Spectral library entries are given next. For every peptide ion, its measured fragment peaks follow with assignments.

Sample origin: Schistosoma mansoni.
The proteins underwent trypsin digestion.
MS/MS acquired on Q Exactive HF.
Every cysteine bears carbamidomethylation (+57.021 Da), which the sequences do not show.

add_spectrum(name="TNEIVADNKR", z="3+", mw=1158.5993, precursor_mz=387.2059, peakList=[(81.491,62),(81.902,68),(84.045,83,"imm E-H2O"),(84.081,412,"imm K-NH3"),(86.097,469,"imm L/I"),(87.055,125,"imm N"),(88.980,124),(99.758,101),(102.055,113,"imm E"),(110.071,136),(119.820,70),(128.132,117),(129.065,168),(129.102,171),(170.595,72),(171.075,67),(175.119,221,"y1"),(182.178,71),(185.165,80),(192.448,67),(199.071,165,"b2-NH3"),(199.228,307),(200.958,66),(209.131,90,"y3^2"),(213.476,89),(215.138,236),(216.097,122,"b2"),(223.527,66),(223.901,69),(229.020,69),(235.400,98),(241.092,87),(244.092,152),(246.331,66),(256.986,72),(270.948,105),(313.485,87),(320.357,92),(355.071,92),(369.753,98),(403.466,231),(403.499,164),(417.256,223,"y3"),(504.037,102),(532.282,221,"y4"),(603.320,999,"y5"),(653.735,126),(702.387,764,"y6"),(795.386,135),(815.475,165,"y7"),(859.437,141),(906.298,154),(1081.138,158)])
Assignment confidence: high, 99%

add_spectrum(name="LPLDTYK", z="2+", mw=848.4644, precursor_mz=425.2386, peakList=[(70.066,887,"imm P"),(72.081,98),(74.061,16,"imm T"),(80.757,37),(84.045,18),(84.081,146,"imm K-NH3"),(86.097,999,"imm L/I"),(100.837,32),(100.842,18),(102.055,18),(110.071,69),(120.081,129),(129.102,228,"y1-H2O"),(130.065,12),(130.086,101,"y1-NH3"),(136.075,262,"imm Y"),(141.102,49),(147.112,200,"y1"),(160.500,13),(160.515,16),(170.553,11),(175.119,38),(183.149,270,"a2"),(198.319,83),(199.108,12),(204.134,60),(211.143,102,"b2"),(217.082,18,"DT internal"),(237.123,12),(248.160,23),(264.447,11),(272.175,11),(283.143,42),(310.176,79,"y2"),(312.156,15,"LDT-H2O internal"),(326.170,164,"PLD internal"),(330.166,25,"LDT internal"),(364.161,19),(383.191,11),(403.235,23),(403.488,12),(409.208,76),(411.222,177,"y3"),(416.214,23),(427.218,96,"PLDT internal"),(447.225,16),(487.253,25),(508.242,18,"y4-H2O"),(517.462,12),(526.249,389,"y4"),(530.253,14),(544.276,16),(549.285,37),(558.033,15),(562.288,75),(572.271,21),(590.282,26,"PLDTY internal"),(590.590,14),(639.333,490,"y5"),(673.628,14),(706.896,16),(718.380,25,"y6-H2O"),(736.386,955,"y6"),(837.072,17)])
Assignment confidence: high, 99%

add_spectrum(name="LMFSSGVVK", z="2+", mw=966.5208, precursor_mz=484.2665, peakList=[(102.055,53),(104.053,62,"imm M"),(110.071,38),(112.602,47),(120.081,310,"imm F"),(124.112,32),(129.102,335,"y1-H2O"),(130.065,65),(130.086,153,"y1-NH3"),(132.081,88),(136.075,360),(141.102,107),(143.118,45),(147.112,161,"y1"),(159.091,755),(169.133,691),(170.059,129),(173.128,89),(175.119,349),(183.112,53),(187.144,245),(193.097,70),(197.128,156),(198.734,177),(201.123,999),(215.139,74),(217.136,400,"a2"),(229.118,35),(245.132,73,"b2"),(246.181,130,"y2"),(249.160,40),(257.026,50),(258.144,45),(272.172,37),(294.181,33),(304.160,269),(310.176,63),(311.196,49),(369.176,56),(402.271,35,"y4"),(412.217,57),(430.228,40),(433.557,32),(473.957,32),(476.260,57),(478.228,67),(489.304,89,"y5"),(518.745,37),(520.250,212),(520.740,35),(530.258,199),(540.277,42),(576.335,98,"y6"),(603.398,36),(690.364,37),(723.400,794,"y7"),(726.309,145),(752.401,158),(781.349,49),(854.443,197,"y8"),(890.432,62),(918.413,89),(1035.479,108),(1221.561,208)])
Assignment confidence: high, 99%

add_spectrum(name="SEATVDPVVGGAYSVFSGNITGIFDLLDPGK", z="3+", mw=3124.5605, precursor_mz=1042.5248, peakList=[(217.081,172,"b2"),(254.149,49),(283.176,43,"y3-H2O"),(288.118,106,"b3"),(296.196,58,"PVV internal"),(301.186,999,"y3"),(312.154,79,"VDP internal"),(316.148,51,"TVD internal"),(354.176,48),(369.176,35),(371.155,227,"b4-H2O"),(376.185,46,"IFD internal"),(387.185,75,"ATVD internal"),(389.166,107,"b4"),(406.172,42,"FSGN internal"),(411.222,66,"VDPV internal"),(416.213,212,"y4"),(433.208,33,"GIFD internal"),(442.229,33),(452.213,50),(470.224,203,"b5-H2O"),(481.276,44,"PVVGGA internal"),(488.234,52,"b5"),(516.242,41),(517.242,57),(529.297,85,"y5"),(534.255,55),(546.291,36),(585.250,96,"b6-H2O"),(596.303,41),(603.262,102,"b6"),(629.328,42),(642.380,107,"y6"),(644.336,45),(647.340,38),(713.361,33),(757.406,133,"y7"),(759.366,44),(774.401,40),(781.371,91,"b8-H2O"),(799.384,119,"b8"),(812.426,53),(875.446,160),(880.436,86,"b9-H2O"),(898.452,102,"b9"),(904.475,276,"y8"),(927.456,47),(1017.557,53,"y9"),(1053.492,63),(1074.583,416,"y10"),(1083.526,40,"b12"),(1175.626,764,"y11"),(1246.602,34,"b13"),(1288.711,85,"y12"),(1315.624,74,"b14-H2O"),(1402.750,37,"y13"),(1414.678,49,"b15-H2O"),(1459.781,80,"y14"),(1546.806,81,"y15"),(1574.823,38),(1575.064,67),(1693.860,94,"y16"),(1694.892,67),(1695.872,39)])
Assignment confidence: high, 99%

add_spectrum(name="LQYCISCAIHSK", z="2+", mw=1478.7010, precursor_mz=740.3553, peakList=[(109.423,66),(110.071,125,"imm H"),(112.619,89),(117.376,65),(128.137,87),(129.066,104),(129.102,116,"y1-H2O"),(130.086,121,"y1-NH3"),(131.118,456),(136.075,333,"imm Y"),(145.775,75),(153.859,74),(170.594,117),(175.119,157),(181.097,142),(192.213,77),(198.439,414),(198.450,112),(210.490,73),(221.091,77),(225.098,204,"HS internal"),(225.123,179,"b2-NH3"),(234.145,81,"y2"),(235.572,80),(242.149,983,"b2"),(305.714,99),(320.160,185),(324.100,184,"YC internal"),(371.203,621,"y3"),(405.212,127,"b3"),(416.918,91),(477.821,121),(641.327,153),(684.490,120),(802.388,451,"y7"),(826.635,180),(890.618,130),(904.037,153),(915.472,482,"y8"),(1064.063,144),(1075.500,900,"y9"),(1238.558,999,"y10")])
Assignment confidence: high, 99%

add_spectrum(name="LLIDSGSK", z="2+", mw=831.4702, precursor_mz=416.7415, peakList=[(60.045,64,"imm S"),(70.066,80),(72.081,89),(74.060,31),(80.730,11),(80.732,23),(80.735,31),(80.739,17),(80.744,17),(84.045,34),(84.081,93,"imm K-NH3"),(86.097,999,"imm L/I"),(87.055,10),(88.039,13,"imm D"),(101.070,11),(102.055,39),(105.066,16),(110.071,54),(116.071,14),(120.080,33),(129.102,121,"y1-H2O"),(130.086,49,"y1-NH3"),(136.075,30),(147.112,63,"y1"),(158.092,83),(175.119,282),(197.128,18),(199.180,376,"a2"),(199.654,38),(215.138,53),(227.175,97,"b2"),(229.118,13,"ID internal"),(234.144,44,"y2"),(243.133,11),(271.175,10),(288.202,252),(289.072,17),(291.165,37,"y3"),(322.187,19),(378.197,282,"y4"),(382.207,56),(399.234,143),(400.218,43),(407.220,13),(493.223,201,"y5"),(536.131,10),(588.296,39,"y6-H2O"),(606.308,350,"y6"),(654.392,12),(718.540,13),(719.388,116,"y7"),(807.385,13),(851.839,13)])
Assignment confidence: high, 99%